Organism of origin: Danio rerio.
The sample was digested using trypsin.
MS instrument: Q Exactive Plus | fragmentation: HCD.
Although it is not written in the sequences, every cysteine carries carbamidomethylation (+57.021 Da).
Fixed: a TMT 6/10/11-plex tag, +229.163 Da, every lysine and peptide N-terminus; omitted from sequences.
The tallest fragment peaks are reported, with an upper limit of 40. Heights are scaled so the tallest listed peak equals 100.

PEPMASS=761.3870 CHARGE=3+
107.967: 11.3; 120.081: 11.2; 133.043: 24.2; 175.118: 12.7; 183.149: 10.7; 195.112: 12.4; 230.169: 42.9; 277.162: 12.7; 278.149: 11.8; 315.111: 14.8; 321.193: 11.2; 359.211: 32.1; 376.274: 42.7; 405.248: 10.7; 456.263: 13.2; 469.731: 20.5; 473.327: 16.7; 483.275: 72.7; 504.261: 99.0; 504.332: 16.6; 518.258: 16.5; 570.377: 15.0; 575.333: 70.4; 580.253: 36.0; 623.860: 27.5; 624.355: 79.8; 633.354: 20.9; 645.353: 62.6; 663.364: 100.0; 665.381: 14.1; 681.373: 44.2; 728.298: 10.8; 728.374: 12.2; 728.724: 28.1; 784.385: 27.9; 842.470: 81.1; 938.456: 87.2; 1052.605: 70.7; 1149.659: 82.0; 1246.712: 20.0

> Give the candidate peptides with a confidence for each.
EPPACAT(+79.97)PPPLPVTELQR, secure

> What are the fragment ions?
133.043 (imm. C(cam)) | 175.118 (y1) | 195.112 (int. PP) | 230.169 (tag ion) | 359.211 (b1) | 405.248 (int. PPPL) | 456.263 (b2) | 575.333 (y10++) | 623.860 (y11++) | 624.355 (b4) | 665.381 (y12-H3PO4++) | 728.724 (prec-H3PO4+++) | 784.385 (b5) | 842.470 (y7) | 938.456 (b7-H3PO4) | 1052.605 (y9) | 1149.659 (y10) | 1246.712 (y11)

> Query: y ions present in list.
y1, y7, y9, y10 and y11.

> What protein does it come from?
FMR1-interacting protein NUFIP2 (nufip2, E7FCK6), residues 236 to 253.